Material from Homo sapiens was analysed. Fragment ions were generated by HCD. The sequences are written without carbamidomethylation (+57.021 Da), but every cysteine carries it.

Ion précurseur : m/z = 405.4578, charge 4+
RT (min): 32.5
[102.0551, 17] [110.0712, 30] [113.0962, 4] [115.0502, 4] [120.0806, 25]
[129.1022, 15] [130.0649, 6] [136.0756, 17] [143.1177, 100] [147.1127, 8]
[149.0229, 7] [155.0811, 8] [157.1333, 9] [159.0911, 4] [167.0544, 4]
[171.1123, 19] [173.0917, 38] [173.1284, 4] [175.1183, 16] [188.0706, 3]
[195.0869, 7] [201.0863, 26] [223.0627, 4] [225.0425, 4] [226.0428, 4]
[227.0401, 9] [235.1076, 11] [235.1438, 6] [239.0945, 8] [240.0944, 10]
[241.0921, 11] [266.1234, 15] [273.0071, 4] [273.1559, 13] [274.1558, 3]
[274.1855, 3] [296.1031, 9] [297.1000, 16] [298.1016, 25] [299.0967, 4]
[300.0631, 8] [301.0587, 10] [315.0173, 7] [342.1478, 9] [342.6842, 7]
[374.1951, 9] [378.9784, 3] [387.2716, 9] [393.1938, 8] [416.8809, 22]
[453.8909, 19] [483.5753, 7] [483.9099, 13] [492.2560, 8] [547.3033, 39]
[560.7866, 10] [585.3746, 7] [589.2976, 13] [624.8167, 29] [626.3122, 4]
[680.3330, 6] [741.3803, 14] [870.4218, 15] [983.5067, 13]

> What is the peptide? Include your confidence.
#1 GLAEAGHLEGHCLVR (prob. 99%)

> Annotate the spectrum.
- 102.0551: imm(E)
- 110.0712: imm(H)
- 143.1177: a2
- 171.1123: b2
- 173.0917: internal AE-CO
- 175.1183: y1
- 195.0869: internal GH
- 201.0863: internal AE
- 266.1234: internal AGH
- 274.1558: y4++
- 274.1855: y2
- 342.6842: y5++
- 374.1951: y9+++
- 387.2716: y3
- 416.8809: y11+++
- 483.5753: y13+++
- 483.9099: y13+++ 13C
- 492.2560: y8++
- 547.3033: y4
- 560.7866: y9++
- 589.2976: y10++
- 624.8167: y11++
- 680.3330: y12-H2O++
- 741.3803: y6
- 870.4218: y7
- 983.5067: y8

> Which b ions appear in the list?
b2.

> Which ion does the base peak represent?
m/z 143.1177 is a2: the first 2 residues (GL), charge 1+, minus CO.